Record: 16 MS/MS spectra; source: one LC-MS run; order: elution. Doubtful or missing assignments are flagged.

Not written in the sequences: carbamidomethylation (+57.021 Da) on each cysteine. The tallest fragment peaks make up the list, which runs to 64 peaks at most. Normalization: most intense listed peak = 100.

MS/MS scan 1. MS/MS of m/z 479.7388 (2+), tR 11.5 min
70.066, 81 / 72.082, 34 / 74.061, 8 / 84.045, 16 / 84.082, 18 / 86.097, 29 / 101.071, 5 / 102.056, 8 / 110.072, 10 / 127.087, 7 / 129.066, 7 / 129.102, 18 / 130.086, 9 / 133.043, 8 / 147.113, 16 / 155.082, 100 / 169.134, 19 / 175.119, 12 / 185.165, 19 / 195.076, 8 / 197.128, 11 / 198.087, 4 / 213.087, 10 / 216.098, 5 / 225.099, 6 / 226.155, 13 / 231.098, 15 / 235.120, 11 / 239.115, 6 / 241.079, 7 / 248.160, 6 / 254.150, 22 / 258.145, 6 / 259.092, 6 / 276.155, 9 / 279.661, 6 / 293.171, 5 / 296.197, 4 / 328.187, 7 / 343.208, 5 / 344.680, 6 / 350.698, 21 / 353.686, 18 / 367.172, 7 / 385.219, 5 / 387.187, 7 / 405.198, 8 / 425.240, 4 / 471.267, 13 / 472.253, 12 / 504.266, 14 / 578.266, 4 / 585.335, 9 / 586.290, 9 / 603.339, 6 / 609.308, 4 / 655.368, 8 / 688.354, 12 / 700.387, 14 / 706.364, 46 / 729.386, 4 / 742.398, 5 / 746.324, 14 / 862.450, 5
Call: EEPVVEEK
Confidence: probable, 90%
Neutral mass: 957.463 Da
Stretches of unproven order: none
Assignments: y1+ (147.113) | y2+ (276.155) | y3+ (405.198) | y4+ (504.266) | y5+ (603.339) | y6+ (700.387) | y6++ (350.698) | b2+ (259.092) | y1-H2O+ (129.102) | y1-NH3+ (130.086) | y2-H2O+ (258.145) | y3-H2O+ (387.187) | b2-H2O+ (241.079) | a1+ (102.056) | a2+ (231.098) | internal PVV (296.197) | internal VVE (328.187) | internal EPVV (425.240) | immonium P (70.066) | immonium V (72.082) | immonium E-H2O (84.045) | immonium K-NH3 (84.082)

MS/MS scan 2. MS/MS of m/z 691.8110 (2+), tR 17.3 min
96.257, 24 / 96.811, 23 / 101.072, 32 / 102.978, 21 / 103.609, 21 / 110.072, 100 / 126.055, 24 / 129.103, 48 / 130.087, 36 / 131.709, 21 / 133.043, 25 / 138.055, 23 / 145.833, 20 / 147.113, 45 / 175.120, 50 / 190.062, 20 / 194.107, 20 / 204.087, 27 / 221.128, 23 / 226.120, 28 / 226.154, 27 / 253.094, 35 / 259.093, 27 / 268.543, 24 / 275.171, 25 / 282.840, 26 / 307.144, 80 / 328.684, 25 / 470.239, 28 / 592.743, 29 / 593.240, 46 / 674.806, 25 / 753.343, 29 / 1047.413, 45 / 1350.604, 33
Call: no reliable match
Neutral mass: 1381.607 Da

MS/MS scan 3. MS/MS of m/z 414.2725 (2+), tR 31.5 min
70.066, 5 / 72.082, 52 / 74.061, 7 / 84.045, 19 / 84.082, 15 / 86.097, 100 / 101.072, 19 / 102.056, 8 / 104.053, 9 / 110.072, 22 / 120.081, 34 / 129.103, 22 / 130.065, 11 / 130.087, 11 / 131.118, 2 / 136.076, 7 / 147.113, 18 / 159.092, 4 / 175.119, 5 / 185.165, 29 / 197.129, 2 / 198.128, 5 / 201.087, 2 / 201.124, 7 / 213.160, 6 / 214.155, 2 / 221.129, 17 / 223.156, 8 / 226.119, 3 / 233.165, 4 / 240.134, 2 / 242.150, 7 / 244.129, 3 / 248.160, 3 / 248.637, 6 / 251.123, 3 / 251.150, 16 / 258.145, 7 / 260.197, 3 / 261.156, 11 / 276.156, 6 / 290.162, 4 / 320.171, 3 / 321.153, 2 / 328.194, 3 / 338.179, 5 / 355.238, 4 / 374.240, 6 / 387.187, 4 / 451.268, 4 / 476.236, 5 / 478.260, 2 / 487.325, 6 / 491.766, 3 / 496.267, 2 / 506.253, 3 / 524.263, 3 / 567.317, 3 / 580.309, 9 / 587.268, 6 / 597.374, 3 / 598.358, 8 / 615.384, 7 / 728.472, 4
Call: VLQLLNK
Confidence: confident, 98%
Neutral mass: 826.530 Da
Stretches of unproven order: none
Assignments: y1+ (147.113) | y2+ (261.156) | y3+ (374.240) | y4+ (487.325) | y5+ (615.384) | y6+ (728.472) | b2+ (213.160) | y1-H2O+ (129.103) | y1-NH3+ (130.087) | y2-NH3+ (244.129) | y5-NH3+ (598.358) | a2+ (185.165) | internal LQ-CO (214.155) | internal LQ (242.150) | immonium V (72.082) | immonium Q-NH3 (84.045) | immonium K-NH3 (84.082) | immonium L/I (86.097) | immonium Q (101.072)

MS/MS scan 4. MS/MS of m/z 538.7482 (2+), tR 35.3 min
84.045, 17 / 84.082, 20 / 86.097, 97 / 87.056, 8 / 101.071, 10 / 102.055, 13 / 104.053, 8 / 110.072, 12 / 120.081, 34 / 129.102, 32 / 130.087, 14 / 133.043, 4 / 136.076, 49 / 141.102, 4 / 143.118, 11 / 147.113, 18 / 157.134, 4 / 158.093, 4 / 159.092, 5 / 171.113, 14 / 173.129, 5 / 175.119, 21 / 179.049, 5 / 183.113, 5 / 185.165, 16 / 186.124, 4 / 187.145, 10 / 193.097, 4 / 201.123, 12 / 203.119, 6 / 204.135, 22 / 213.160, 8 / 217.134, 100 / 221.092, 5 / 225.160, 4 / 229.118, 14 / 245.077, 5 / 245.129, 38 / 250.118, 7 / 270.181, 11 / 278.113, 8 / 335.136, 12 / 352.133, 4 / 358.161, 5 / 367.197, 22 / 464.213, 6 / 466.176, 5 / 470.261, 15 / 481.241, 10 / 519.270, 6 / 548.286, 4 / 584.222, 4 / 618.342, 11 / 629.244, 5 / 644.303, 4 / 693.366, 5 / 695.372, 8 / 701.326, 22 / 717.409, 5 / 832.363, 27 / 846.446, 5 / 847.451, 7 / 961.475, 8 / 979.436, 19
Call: unidentified
Neutral mass: 1075.482 Da

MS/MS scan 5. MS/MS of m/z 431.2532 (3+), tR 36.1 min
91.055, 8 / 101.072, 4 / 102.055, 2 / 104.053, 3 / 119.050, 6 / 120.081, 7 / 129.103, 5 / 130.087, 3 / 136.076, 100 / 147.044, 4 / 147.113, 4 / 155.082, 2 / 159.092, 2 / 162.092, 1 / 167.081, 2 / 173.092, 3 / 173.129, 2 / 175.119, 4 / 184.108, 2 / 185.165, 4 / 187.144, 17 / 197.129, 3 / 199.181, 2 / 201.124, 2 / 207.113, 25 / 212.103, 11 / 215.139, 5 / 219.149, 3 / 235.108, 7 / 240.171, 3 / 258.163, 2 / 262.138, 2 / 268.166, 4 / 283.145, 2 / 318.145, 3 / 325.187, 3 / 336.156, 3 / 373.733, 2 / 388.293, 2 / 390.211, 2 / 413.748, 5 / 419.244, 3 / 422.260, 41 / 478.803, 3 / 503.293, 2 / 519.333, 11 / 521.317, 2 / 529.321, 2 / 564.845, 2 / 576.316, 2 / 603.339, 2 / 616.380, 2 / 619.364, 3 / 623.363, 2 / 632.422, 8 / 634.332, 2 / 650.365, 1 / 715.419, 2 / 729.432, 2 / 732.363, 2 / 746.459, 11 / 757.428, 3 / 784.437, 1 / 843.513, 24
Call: YTALGNIRQKK
Confidence: unlikely, 30%
Alternative assignments: something unlisted, likely, 70%
Neutral mass: 1290.738 Da
Assignments: y1+ (147.113) | y7+ (843.513) | y7++ (422.260) | y8++ (478.803) | y10++ (564.845) | b3+ (336.156) | y1-H2O+ (129.103) | y1-NH3+ (130.087) | y7-NH3++ (413.748) | b3-H2O+ (318.145) | internal TA-H2O (155.082) | internal TA (173.092) | immonium Q (101.072) | immonium Y (136.076)

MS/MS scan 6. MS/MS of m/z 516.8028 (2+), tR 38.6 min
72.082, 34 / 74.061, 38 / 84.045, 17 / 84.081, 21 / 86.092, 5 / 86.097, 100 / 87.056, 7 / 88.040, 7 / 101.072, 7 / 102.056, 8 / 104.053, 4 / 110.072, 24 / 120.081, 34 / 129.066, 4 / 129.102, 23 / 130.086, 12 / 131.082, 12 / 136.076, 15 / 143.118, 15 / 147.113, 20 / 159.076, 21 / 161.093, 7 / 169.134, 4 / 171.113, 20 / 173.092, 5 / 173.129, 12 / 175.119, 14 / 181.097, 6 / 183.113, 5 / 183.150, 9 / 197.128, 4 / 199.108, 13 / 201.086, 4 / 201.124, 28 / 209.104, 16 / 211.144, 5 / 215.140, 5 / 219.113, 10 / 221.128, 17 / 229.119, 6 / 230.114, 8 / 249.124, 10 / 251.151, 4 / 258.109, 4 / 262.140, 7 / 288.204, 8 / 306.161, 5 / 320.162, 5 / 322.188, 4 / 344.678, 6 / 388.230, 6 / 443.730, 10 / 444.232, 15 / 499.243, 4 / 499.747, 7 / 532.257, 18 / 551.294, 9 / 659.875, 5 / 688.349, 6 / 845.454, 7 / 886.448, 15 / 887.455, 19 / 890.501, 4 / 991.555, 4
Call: no peptide assigned
Neutral mass: 1031.591 Da

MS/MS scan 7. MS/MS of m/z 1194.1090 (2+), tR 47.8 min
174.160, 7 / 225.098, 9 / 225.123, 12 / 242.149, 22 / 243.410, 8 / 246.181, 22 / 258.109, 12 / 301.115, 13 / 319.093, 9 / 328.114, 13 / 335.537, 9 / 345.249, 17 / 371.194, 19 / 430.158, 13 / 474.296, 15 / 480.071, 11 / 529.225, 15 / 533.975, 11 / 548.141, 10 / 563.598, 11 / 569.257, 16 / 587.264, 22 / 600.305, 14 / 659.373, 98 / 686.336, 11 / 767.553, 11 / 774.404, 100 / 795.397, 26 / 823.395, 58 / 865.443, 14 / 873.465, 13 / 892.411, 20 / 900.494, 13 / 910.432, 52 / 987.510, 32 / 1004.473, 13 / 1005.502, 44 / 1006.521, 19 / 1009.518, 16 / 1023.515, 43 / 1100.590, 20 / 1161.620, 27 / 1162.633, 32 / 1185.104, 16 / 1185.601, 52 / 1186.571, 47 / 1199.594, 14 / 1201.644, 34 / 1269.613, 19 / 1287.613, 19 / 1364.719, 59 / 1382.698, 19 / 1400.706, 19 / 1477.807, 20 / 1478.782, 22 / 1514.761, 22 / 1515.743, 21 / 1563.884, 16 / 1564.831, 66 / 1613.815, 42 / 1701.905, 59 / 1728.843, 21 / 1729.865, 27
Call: ETNPRHPPAWVASAVLEEQAGK
Confidence: unlikely, 35%
Alternative assignments: something unlisted, likely, 65%
Neutral mass: 2386.203 Da
Assignments: y7+ (774.404) | y8+ (873.465) | y12+ (1201.644) | b10+ (1186.571) | b14+ (1514.761) | b15+ (1613.815) | b3-NH3+ (328.114) | prec-H2O++ (1185.104) | prec-NH3++ (1185.601)

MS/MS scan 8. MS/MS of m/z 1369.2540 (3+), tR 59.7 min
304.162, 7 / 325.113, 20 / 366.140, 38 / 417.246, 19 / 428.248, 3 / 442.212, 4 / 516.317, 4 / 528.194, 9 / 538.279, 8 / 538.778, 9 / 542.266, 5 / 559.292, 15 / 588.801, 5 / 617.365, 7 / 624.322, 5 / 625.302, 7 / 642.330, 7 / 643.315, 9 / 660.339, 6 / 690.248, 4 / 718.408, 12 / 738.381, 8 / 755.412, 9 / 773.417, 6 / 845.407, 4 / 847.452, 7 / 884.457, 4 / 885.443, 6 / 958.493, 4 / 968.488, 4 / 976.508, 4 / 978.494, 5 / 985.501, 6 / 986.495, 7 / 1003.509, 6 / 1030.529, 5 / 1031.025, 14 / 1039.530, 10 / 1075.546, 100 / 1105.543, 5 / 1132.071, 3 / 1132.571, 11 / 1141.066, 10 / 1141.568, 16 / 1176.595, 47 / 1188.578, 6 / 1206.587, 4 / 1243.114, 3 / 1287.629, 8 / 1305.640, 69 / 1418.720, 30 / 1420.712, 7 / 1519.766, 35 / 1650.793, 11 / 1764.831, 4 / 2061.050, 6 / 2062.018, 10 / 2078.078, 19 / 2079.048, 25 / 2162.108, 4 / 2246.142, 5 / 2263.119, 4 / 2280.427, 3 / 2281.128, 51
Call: unknown
Neutral mass: 4104.740 Da

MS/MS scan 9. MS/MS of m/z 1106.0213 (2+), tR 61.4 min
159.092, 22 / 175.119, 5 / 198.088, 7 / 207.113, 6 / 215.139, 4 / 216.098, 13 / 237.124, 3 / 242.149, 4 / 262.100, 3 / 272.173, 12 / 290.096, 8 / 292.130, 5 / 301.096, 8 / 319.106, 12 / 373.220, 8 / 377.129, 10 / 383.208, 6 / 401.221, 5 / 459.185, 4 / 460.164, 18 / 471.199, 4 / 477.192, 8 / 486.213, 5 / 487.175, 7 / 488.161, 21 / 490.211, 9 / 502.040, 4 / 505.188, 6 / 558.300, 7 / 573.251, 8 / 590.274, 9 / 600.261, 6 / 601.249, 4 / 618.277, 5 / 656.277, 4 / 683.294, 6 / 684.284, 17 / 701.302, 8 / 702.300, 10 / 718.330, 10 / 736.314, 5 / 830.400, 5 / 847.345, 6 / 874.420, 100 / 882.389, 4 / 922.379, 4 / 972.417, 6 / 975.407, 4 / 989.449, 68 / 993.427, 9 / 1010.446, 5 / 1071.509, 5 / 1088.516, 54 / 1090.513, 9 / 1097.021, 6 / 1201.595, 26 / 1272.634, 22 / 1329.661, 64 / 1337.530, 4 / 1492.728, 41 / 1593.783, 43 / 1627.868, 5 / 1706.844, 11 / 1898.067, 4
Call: unknown
Neutral mass: 2210.028 Da

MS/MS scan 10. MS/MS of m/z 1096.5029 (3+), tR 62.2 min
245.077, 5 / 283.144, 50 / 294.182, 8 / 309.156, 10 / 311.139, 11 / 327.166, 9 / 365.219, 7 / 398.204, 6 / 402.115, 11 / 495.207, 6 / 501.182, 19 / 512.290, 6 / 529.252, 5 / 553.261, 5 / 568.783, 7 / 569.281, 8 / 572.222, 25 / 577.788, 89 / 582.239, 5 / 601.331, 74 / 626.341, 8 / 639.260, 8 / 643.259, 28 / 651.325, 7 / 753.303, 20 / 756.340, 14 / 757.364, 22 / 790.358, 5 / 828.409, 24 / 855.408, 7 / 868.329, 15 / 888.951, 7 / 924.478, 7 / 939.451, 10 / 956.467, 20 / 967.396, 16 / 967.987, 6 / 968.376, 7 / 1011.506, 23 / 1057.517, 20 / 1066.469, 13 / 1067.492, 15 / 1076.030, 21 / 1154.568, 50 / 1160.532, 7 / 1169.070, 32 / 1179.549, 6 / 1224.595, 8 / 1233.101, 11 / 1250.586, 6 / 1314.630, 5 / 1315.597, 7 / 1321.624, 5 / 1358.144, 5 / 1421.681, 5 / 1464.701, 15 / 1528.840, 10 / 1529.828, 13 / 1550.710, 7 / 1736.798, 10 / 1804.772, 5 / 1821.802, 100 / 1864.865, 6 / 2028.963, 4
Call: unknown
Neutral mass: 3286.487 Da

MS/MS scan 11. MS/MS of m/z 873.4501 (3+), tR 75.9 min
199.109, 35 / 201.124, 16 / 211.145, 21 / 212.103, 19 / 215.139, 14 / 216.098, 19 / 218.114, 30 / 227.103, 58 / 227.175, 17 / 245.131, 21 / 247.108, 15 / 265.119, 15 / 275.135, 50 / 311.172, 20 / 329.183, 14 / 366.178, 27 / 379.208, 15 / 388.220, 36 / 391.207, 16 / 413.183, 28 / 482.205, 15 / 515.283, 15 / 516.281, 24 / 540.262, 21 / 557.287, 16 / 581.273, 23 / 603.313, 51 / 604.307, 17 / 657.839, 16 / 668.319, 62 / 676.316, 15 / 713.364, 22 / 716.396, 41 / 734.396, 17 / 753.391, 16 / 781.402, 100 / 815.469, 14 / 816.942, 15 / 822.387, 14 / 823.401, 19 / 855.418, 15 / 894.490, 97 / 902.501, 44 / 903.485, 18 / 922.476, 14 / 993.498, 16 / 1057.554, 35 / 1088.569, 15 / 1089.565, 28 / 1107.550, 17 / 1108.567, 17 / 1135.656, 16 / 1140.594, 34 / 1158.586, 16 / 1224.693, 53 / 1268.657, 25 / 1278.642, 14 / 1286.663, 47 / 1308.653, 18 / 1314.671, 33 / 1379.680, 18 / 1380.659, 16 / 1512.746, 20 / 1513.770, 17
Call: not identified
Neutral mass: 2617.328 Da

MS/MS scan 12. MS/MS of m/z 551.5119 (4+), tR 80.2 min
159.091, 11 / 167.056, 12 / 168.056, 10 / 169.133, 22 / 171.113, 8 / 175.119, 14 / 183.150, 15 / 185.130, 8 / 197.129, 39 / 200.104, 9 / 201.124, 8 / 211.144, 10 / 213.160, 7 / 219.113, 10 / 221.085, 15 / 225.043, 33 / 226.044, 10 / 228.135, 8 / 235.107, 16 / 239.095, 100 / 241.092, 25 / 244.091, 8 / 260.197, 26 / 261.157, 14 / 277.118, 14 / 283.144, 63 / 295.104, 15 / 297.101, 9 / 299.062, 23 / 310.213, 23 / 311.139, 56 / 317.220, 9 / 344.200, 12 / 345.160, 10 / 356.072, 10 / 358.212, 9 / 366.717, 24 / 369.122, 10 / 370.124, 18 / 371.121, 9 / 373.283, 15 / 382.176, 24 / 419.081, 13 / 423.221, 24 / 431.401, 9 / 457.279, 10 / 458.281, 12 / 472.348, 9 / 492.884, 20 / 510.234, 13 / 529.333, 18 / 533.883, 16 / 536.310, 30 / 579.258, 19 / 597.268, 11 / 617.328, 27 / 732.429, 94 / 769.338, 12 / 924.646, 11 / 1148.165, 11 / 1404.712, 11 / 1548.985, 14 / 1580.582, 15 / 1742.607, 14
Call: no peptide assigned
Neutral mass: 2202.018 Da

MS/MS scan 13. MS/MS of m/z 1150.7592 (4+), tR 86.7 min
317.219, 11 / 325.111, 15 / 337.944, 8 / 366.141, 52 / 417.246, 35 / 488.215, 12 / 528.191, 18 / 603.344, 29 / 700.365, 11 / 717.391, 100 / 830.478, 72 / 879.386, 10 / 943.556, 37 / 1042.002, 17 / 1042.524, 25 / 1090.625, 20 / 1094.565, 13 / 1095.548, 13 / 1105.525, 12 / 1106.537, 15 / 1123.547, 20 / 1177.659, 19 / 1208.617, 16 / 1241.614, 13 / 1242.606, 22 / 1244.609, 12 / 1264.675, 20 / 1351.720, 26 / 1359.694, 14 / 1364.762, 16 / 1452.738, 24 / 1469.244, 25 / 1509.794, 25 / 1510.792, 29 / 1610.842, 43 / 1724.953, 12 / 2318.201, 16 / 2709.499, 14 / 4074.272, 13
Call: not identified
Neutral mass: 4599.008 Da

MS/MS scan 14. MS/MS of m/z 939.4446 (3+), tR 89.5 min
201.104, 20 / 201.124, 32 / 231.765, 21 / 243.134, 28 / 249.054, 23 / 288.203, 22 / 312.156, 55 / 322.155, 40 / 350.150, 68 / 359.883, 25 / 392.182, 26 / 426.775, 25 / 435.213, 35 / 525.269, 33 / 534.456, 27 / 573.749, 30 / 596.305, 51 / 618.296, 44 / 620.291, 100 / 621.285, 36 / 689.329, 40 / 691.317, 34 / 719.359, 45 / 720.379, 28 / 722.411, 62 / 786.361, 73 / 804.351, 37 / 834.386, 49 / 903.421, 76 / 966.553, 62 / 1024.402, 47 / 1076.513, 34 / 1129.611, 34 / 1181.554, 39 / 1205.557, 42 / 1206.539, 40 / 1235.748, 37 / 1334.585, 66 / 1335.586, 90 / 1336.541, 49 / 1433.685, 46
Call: no confident match
Neutral mass: 2815.312 Da

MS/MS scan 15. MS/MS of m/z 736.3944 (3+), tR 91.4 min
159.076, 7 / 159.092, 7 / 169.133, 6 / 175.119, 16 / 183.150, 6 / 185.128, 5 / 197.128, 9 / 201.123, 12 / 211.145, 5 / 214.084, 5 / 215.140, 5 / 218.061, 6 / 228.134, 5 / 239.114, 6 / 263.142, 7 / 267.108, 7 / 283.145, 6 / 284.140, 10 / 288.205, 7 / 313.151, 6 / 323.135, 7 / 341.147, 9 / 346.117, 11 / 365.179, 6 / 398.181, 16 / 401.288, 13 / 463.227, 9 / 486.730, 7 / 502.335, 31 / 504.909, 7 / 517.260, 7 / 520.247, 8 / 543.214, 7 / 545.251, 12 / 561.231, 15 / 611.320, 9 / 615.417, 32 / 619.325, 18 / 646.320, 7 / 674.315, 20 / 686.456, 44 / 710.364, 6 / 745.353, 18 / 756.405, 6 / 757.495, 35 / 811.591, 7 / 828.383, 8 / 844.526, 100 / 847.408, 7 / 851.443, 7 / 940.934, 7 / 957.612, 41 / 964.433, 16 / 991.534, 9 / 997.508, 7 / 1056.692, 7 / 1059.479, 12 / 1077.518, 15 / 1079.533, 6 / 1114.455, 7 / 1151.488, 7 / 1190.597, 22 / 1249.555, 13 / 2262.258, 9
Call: not identified
Neutral mass: 2206.161 Da
Seems to contain ions of: GPDAGYIATSGCVLSAALTLIR (3+), giving y1+ (175.119) | y2+ (288.205) | b4+ (341.147) | y3+ (401.288) | y4+ (502.335) | b6+ (561.231) | y5+ (615.417) | b7+ (674.315) | y6+ (686.456) | b8+ (745.353) | y7+ (757.495) | y8+ (844.526) | y9+ (957.612) | b13+ (1249.555)

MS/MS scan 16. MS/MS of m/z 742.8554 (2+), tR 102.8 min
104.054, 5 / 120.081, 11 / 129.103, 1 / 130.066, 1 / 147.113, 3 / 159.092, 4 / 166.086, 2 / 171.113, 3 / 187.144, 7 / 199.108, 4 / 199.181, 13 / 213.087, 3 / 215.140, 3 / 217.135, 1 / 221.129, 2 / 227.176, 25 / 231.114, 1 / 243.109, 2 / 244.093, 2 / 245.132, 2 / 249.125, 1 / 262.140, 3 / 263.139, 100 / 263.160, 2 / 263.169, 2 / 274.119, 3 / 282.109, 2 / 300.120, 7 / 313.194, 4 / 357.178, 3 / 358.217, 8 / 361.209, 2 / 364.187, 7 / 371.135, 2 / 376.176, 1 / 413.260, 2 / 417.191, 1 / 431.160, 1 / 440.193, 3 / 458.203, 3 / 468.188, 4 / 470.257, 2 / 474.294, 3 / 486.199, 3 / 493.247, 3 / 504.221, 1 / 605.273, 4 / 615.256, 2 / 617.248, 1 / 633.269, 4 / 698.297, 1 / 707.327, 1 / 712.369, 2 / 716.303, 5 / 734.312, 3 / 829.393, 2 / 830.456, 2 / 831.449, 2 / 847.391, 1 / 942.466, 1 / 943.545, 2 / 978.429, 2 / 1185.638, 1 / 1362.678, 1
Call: unidentified
Neutral mass: 1483.696 Da

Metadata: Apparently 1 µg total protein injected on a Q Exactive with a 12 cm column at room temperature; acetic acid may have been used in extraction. Digestion: trypsin. The spectra were recorded with HCD fragmentation.